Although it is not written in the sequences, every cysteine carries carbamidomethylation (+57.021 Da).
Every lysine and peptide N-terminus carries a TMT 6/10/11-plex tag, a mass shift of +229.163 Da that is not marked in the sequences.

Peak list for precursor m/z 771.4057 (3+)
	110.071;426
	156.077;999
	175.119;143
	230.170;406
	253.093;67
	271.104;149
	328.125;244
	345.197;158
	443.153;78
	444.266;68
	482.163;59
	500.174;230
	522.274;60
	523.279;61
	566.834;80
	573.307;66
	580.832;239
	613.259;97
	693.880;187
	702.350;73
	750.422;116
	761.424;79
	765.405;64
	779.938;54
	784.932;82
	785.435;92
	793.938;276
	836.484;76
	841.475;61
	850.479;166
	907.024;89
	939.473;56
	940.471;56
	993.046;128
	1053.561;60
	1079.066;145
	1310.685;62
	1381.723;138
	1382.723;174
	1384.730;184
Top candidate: DVEETKPELSLLGDGDH
Certainty: confident, 99%
Modified residues: only the fixed ones; Formula: C94[13C]8H164N22[15N]2O36; Precursor mass error: +0.2 ppm; Explained intensity: 79%; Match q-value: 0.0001; Organism: Rattus norvegicus; Order taken from the database: T5-K6, P7-E8
Peak assignments:
110.071	immonium H
156.077	y1
230.170	tag ion
253.093	y2-H2O
271.104	y2
328.125	y3
345.197	b1
443.153	y4
444.266	b2
482.163	y5-H2O
500.174	y5
573.307	b3
580.832	b6(2+)
613.259	y6
693.880	b8(2+)
702.350	b4
750.422	b9(2+)
765.405	prec-H2O(3+)
784.932	b10-H2O(2+)
785.435	b10-H2O(2+) M+1
793.938	b10(2+)
841.475	b11-H2O(2+)
850.479	b11(2+)
907.024	b12(2+)
993.046	b14(2+)
1079.066	b16(2+)

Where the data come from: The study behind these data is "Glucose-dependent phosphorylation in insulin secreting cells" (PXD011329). Origin (species): Rattus norvegicus. Sample details: strain: INS-1E; material: cell lysate; medium: Krebs-Ringer bicarbonate HEPES buffer; multiplexed conditions: high glucose 16.7 mM and low glucose 2.5 mM at 5, 30 and 60 min. Proteins were subjected to digestion with trypsin. Acquisition instrument: LTQ Orbitrap Elite.